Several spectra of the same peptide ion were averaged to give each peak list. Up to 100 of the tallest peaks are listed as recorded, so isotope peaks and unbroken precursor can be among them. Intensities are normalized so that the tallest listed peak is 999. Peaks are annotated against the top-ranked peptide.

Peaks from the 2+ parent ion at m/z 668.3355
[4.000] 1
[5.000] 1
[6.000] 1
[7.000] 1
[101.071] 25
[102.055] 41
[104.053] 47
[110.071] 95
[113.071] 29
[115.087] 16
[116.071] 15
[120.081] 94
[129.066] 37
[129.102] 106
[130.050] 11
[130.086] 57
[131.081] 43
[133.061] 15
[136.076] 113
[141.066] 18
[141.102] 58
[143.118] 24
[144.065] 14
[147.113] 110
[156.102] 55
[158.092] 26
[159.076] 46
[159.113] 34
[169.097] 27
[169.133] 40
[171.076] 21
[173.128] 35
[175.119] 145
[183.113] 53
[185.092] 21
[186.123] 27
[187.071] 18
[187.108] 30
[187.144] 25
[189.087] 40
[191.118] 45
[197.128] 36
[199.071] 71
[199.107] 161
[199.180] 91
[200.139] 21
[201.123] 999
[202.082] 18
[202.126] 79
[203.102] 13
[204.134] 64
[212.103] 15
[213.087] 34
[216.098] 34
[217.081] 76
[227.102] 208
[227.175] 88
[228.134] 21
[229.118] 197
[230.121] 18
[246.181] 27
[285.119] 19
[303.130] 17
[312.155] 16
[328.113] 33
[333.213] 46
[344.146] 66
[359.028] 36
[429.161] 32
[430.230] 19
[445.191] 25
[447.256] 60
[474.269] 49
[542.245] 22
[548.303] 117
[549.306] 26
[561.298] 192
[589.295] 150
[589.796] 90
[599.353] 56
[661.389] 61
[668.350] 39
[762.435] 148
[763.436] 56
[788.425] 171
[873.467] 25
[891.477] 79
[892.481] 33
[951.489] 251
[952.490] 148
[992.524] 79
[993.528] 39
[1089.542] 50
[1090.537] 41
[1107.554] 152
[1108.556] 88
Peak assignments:
147.113: y1 +K
246.181: y2 +V
333.213: y3 +S
447.256: y4 +N
548.303: y5 +T
661.389: y6 +L
762.435: y7 +T
891.477: y8 +E
992.524: y9 +T
1107.554: y10 +D
229.118: b2 +DI
344.146: b3 +D
445.191: b4 +T
129.102: y1-H2O
130.086: y1-NH3
430.230: y4-NH3
873.467: y8-H2O
1089.542: y10-H2O
201.123: a2
285.119: int TNS-H2O
303.130: int TNS
102.055: E immonium
202.126: a2 M+1
230.121: b2 M+1
549.306: y5 M+1
763.436: y7 M+1
892.481: y8 M+1
993.528: y9 M+1
1090.537: y10-H2O M+1
1108.556: y10 M+1
Leading candidate: DIDTETLTNSVK
ID confidence: confident
Mods: none; Molecular formula: C55H94N14O24; Monoisotopic mass: 1334.6565 Da; Protein match: Putative lipopolysaccharide heptosyltransferase 4 (waaU, P27242); Residues: 338-349; Protein's organism: Escherichia coli

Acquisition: This sample is of Escherichia coli origin. Fragmentation method: HCD.